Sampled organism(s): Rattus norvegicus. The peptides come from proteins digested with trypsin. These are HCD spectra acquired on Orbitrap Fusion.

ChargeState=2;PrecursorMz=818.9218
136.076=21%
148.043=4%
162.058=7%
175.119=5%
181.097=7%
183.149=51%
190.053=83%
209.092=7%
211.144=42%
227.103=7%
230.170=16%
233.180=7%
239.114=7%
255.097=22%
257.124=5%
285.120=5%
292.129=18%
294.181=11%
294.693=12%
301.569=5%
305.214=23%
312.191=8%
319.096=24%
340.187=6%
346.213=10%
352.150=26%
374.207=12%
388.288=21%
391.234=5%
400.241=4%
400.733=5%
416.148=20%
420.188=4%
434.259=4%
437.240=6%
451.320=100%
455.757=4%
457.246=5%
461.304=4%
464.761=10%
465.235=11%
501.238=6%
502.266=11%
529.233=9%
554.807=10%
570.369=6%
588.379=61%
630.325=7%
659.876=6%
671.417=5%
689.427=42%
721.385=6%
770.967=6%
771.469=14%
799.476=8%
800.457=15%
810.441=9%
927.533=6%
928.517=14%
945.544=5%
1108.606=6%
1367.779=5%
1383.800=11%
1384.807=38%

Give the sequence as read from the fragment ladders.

Precursor neutral mass is 1635.829 Da (m/z 818.9218, charge state 2+).

y ladder as read from the C-terminus, with water plus a proton (19.018) as the base:
y1 451.320: +432.302 = K(+304.21)
y2 588.379: +137.059 = H
y3 689.427: +101.048 = T
y5 945.544: +256.117 = possibly Q + Q
y6 1108.606: +163.062 = Y
Step from the last y ion to MH+: 528.23 = an unassigned stretch

b series, read from the N-terminus, starting from a proton (1.007):
b1 190.053: +189.046 = M(+15.99) with the terminal +42.01
b2 319.096: +129.043 = E
b3 416.148: +97.052 = P
b4 529.233: +113.085 = L/I

These singly charged ions give only part of the sequence: (ac)-M(ox)EPLY[256.117]THK(tmtpro). Mass does not tell L from I, so L stands for either.

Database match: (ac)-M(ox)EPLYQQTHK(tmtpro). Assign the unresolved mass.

256.117 Da is QQ, whose residues add up to 256.117.
The whole peptide comes to 1635.825 Da, against 1635.829 measured.

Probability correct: 99%
Peak assignments:
451.320: y1
588.379: y2
689.427: y3
945.544: y5
1108.606: y6
554.807: y6²⁺
659.876: y8²⁺
190.053: b1
319.096: b2
416.148: b3
529.233: b4
570.369: y2-H2O
671.417: y3-H2O
799.476: y4-H2O
800.457: y4-NH3
927.533: y5-H2O
928.517: y5-NH3
464.761: y5-NH3²⁺
255.097: b2-CH4SO
352.150: b3-CH4SO
465.235: b4-CH4SO
162.058: a1
501.238: a4
183.149: PL-CO internal
209.092: EP-H2O internal
211.144: PL internal
227.103: EP internal
239.114: TH internal
257.124: QQ internal
292.129: YQ internal
340.187: EPL internal
374.207: PLY internal
420.188: YQQ internal
502.266: PLYQ internal
630.325: PLYQQ internal
136.076: Imm-Y
305.214: tag ion